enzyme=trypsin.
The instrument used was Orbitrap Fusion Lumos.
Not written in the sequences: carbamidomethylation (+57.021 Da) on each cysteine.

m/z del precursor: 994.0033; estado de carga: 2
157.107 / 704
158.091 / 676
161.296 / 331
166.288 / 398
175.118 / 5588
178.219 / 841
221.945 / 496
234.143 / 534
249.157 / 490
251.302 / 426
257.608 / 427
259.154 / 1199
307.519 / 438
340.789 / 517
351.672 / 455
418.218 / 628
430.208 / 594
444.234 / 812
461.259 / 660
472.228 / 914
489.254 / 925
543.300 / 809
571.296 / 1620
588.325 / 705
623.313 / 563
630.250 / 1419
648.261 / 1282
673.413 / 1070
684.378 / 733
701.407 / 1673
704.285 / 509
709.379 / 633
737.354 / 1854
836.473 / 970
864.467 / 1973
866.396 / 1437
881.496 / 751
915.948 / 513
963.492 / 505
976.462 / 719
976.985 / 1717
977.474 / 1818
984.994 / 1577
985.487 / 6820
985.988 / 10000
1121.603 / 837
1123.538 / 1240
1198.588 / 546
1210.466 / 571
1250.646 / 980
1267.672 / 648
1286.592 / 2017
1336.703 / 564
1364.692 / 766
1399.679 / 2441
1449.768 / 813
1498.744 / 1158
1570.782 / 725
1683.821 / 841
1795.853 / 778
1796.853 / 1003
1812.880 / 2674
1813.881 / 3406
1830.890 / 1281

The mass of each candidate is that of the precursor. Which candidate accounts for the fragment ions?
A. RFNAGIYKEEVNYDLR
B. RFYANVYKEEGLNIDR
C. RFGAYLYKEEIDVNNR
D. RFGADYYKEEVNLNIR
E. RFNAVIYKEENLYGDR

Option E.

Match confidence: 0.99
Matched peaks:
- 175.118: y1
- 623.313: y5
- 737.354: y6
- 866.396: y7
- 1123.538: y9
- 1286.592: y10
- 1399.679: y11
- 1498.744: y12
- 1683.821: y14
- 1830.890: y15
- 915.948: y15²⁺
- 418.218: b3
- 489.254: b4
- 588.325: b5
- 701.407: b6
- 864.467: b7
- 1121.603: b9
- 1250.646: b10
- 1364.692: b11
- 1812.880: b15
- 157.107: y1-H2O
- 158.091: y1-NH3
- 472.228: b4-NH3
- 571.296: b5-NH3
- 684.378: b6-NH3
- 1795.853: b15-NH3
- 461.259: a4
- 673.413: a6
- 836.473: a7
- 984.994: p-H2O²⁺
- 985.487: p-NH3²⁺
- 985.988: p-NH3²⁺ iso1
- 1796.853: b15-NH3 iso1
- 1813.881: b15 iso1